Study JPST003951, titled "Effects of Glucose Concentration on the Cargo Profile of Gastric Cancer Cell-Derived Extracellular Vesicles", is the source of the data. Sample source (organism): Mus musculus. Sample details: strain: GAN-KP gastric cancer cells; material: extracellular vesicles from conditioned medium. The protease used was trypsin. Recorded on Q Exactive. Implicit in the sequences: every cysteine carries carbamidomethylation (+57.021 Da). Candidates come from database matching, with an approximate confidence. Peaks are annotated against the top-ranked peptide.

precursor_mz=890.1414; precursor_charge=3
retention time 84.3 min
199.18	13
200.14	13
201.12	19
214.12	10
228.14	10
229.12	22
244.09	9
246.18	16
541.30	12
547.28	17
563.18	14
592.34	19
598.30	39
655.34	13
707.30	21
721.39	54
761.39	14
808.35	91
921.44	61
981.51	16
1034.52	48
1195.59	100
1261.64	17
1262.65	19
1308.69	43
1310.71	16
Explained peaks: 246.18 is y2; 547.28 is y5; 707.30 is y6; 808.35 is y7; 921.44 is y8; 1034.52 is y9; 1261.64 is y11; 229.12 is b2; 592.34 is b5; 721.39 is b6; 981.51 is b8; 1195.59 is b10; 598.30 is b10(2+); 1308.69 is b11; 761.39 is b13(2+); 201.12 is a2; 200.14 is int NL-CO; 214.12 is int VN; 228.14 is int NL; 1262.65 is y11 13C
Proposed peptides: {"DLLLHEPYVDLVNLLLTCGEDVK": "99%"}
Calculated monoisotopic mass: 2667.3830 Da; Error: +7.3 ppm; Matched intensity: 89%; Bond coverage: 14 of 22; Protein's organism: Mus musculus; Stretches of unproven order: D1-L2, L3-H5, P7-Y8, V9-D10, G19-D21, V22-K23